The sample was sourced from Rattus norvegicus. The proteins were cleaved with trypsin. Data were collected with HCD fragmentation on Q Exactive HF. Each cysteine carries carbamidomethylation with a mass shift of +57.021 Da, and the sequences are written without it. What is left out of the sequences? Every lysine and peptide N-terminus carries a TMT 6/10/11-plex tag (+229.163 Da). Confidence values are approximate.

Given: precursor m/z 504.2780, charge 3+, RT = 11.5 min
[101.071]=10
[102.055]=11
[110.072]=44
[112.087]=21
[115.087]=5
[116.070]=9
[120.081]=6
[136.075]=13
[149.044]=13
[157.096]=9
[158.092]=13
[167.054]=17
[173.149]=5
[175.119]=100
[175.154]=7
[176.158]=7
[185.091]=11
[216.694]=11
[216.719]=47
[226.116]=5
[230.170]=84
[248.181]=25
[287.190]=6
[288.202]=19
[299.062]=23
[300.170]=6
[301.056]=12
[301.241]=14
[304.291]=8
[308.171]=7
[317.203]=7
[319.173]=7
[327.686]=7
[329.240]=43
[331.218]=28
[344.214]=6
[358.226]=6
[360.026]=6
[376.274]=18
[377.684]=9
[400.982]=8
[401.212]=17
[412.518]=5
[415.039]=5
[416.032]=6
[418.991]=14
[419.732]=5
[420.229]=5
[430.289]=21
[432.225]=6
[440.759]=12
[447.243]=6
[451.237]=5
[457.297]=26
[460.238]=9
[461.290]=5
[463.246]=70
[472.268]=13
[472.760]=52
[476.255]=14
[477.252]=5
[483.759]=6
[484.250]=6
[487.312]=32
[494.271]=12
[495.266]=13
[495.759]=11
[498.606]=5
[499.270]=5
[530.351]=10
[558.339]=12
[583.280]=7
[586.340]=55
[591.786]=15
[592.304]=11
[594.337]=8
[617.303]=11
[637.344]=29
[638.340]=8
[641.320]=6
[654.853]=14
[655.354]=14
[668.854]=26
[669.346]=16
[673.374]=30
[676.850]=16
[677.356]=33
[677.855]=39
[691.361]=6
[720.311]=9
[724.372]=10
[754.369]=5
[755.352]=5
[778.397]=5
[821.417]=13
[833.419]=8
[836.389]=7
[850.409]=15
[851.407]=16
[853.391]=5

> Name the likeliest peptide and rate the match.
VQESPSPRPER
Confidence in the match: 0.99

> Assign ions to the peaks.
175.119 -> y1; 230.170 -> whole tag; 463.246 -> y8++; 586.340 -> b3; 329.240 -> b1; 673.374 -> b4; 637.344 -> y5-NH3; 668.854 -> b10++; 457.297 -> b2; 112.087 -> immonium R-NH3; 401.212 -> y3; 655.354 -> b4-H2O; 301.241 -> a1; 158.092 -> y1-NH3; 821.417 -> y7-NH3; 558.339 -> a3; 102.055 -> immonium E; 724.372 -> y6-NH3; 101.071 -> immonium Q; 327.686 -> y5++; 583.280 -> y10-NH3++; 319.173 -> y5-NH3++; 498.606 -> p-NH3+++; 419.732 -> y7++

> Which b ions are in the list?
b1, b2, b3, b4 and b10.

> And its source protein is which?
KIAA1671 homolog (Kiaa1671, A0A0G2JZ88), residues 399 to 409.